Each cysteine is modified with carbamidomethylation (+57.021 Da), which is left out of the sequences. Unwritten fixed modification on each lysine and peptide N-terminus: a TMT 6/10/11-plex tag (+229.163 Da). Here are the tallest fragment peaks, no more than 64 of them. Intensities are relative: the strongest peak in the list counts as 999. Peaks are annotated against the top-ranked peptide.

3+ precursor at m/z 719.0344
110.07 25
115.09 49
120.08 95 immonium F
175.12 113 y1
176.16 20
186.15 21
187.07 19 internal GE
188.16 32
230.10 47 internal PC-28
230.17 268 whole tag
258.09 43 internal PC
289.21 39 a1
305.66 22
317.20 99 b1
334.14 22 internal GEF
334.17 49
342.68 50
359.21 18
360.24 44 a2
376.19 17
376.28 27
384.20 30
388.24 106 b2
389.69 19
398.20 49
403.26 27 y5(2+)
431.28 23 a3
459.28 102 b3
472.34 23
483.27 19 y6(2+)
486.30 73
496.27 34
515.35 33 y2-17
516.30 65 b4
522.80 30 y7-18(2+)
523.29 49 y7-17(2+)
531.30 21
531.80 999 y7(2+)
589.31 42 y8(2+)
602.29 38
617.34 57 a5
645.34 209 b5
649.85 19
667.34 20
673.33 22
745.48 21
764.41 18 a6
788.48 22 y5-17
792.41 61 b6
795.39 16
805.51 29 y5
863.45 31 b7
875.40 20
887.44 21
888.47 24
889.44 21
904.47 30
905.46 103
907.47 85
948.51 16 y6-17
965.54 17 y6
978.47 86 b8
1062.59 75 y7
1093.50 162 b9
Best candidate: SAAGEFADDPCSSVKR (prob. 99%)
PTMs: only the fixed ones
Elemental formula: C85[13C]8H149N23[15N]2O31S
Mass error: +1.5 ppm
Explained intensity: 75%
Bond coverage: 12 of 15
Measured neutral mass: 2154.081 Da

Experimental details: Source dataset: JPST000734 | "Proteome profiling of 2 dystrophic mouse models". Biological source: Mus musculus. Digestion: trypsin. Fragmentation: HCD; instrument: Q Exactive.